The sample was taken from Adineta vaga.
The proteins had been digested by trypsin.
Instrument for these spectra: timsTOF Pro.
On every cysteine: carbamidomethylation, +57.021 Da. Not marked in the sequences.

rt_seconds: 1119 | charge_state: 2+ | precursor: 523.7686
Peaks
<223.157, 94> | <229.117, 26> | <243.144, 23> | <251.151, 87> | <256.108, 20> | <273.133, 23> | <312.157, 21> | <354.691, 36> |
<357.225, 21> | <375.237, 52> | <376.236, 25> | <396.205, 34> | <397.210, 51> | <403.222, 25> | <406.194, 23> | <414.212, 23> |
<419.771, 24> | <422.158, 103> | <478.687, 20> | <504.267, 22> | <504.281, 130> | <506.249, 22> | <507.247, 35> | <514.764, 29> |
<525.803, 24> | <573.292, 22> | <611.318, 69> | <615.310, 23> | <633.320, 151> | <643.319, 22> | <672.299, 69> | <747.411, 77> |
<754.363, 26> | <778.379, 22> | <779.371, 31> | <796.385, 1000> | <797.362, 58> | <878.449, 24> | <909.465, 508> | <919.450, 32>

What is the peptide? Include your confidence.
HLYEEISR (99%)

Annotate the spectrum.
223.157 a2
251.151 b2
357.225 y3-H2O
375.237 y3
396.205 b3-H2O
414.212 b3
422.158 int(YEE)
504.281 y4
514.764 precursor-H2O++
615.310 y5-H2O
633.320 y5
672.299 b5
778.379 y6-H2O
779.371 y6-NH3
796.385 y6
909.465 y7

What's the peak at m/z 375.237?
The identity of the m/z 375.237 peak is y3: the last 3 residues (ISR), charge 1+.

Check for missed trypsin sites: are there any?
No site was missed.